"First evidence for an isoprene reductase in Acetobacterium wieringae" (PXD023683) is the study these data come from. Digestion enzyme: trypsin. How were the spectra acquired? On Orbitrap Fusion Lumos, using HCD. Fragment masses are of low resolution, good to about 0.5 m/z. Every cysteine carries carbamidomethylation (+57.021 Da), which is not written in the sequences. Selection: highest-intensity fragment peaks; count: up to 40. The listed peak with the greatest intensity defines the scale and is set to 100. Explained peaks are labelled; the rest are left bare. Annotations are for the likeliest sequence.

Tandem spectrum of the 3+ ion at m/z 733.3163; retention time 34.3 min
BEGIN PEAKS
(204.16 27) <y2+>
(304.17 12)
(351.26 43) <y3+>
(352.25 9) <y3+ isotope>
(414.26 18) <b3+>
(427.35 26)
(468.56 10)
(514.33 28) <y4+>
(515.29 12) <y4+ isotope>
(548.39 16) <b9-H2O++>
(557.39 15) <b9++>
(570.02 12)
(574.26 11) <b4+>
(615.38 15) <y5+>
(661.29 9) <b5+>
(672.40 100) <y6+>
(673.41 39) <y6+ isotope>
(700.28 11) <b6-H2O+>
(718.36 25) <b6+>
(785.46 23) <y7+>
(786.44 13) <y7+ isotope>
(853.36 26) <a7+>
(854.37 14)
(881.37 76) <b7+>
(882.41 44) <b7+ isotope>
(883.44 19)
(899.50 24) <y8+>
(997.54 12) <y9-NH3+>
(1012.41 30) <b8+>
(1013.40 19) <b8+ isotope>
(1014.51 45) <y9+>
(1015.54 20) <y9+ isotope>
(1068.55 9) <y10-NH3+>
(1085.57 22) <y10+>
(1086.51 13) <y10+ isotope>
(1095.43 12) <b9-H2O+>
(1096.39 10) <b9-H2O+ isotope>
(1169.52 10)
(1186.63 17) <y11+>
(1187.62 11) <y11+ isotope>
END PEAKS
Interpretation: FEHCSGYMTADNLGTYFGK
Certainty: 0.99
Mods: only the fixed ones
Molecular formula: C97H136N24O31S2
Monoisotopic mass: 2196.9245 Da
Share of listed intensity explained: 89%
Bond coverage: 15 of 18
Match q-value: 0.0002
Observed mass: 2196.927 Da